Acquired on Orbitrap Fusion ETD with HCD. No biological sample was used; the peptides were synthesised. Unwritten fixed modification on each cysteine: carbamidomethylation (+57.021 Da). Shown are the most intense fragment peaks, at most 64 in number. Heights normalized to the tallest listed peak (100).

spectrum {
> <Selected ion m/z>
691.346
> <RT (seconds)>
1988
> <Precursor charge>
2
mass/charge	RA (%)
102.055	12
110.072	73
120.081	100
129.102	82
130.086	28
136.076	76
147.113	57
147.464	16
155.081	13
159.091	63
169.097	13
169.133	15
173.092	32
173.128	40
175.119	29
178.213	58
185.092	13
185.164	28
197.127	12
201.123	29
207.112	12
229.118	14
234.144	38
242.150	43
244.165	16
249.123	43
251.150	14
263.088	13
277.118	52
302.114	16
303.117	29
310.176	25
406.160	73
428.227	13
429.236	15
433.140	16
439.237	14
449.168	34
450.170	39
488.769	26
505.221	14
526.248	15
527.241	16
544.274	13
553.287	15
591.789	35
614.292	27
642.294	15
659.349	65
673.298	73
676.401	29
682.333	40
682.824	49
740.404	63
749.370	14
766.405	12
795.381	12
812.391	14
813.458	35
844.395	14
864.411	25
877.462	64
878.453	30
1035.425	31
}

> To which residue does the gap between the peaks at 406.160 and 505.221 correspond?
Between the peaks lies a gap of 99.061, matching valine (V), for which the residue mass is 99.068.

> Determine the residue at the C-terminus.
Lysine, written K.

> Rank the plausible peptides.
{"FEEVHGILM(ox)YK": "very high, 99%"}

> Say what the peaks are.
y1 = 147.11, y2 = 310.18, y6 = 740.40, y7 = 877.46, y7^2+ = 439.24, y8^2+ = 488.77, y9^2+ = 553.29, b2 = 277.12, b3 = 406.16, b4 = 505.22, b5 = 642.29, b7 = 812.39, y1-H2O = 129.10, y1-NH3 = 130.09, y6-CH4SO = 676.40, y7-CH4SO = 813.46, y9-H2O^2+ = 544.27, a2 = 249.12, a5 = 614.29, prec-CH4SO^2+ = 659.35, prec-H2O^2+ = 682.33, prec-NH3^2+ = 682.82, int EV-CO = 201.12, int EV = 229.12, imm E = 102.06, imm H = 110.07, imm F = 120.08, imm Y = 136.08, y7 13C = 878.45

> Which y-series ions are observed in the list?
y1, y2, y6, y7, y8 and y9.